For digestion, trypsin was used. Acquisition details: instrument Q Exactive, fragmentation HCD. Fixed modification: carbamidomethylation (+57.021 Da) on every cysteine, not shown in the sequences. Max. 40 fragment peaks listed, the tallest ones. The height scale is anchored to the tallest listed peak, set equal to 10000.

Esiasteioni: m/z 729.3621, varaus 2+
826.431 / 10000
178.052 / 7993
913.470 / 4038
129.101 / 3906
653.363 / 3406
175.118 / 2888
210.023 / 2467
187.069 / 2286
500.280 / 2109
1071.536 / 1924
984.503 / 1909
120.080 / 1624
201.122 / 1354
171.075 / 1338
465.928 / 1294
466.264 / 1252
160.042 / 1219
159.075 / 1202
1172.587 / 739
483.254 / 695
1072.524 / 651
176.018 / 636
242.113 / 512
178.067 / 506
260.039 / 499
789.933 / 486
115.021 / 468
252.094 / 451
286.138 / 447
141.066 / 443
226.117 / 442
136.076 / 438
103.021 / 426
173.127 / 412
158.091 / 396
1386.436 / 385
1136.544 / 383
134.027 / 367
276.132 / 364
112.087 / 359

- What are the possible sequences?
  GEVTSASPGATPVER
Confidence in the match: very high

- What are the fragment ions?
  112.087 -> imm(R-NH3) | 158.091 -> y1-NH3 | 159.075 -> a2 | 173.127 -> internal VT-CO | 175.118 -> y1 | 187.069 -> b2 | 201.122 -> internal VT | 226.117 -> internal PGA | 242.113 -> internal SPG | 286.138 -> b3 | 483.254 -> y4-NH3 | 500.280 -> y4 | 826.431 -> y8 | 913.470 -> y9 | 984.503 -> y10 | 1071.536 -> y11 | 1136.544 -> b13-H2O | 1172.587 -> y12

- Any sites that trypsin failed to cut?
  The peptide contains none.

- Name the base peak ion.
  That peak, m/z 826.431, is y8: the last 8 residues (PGATPVER), charge 1+.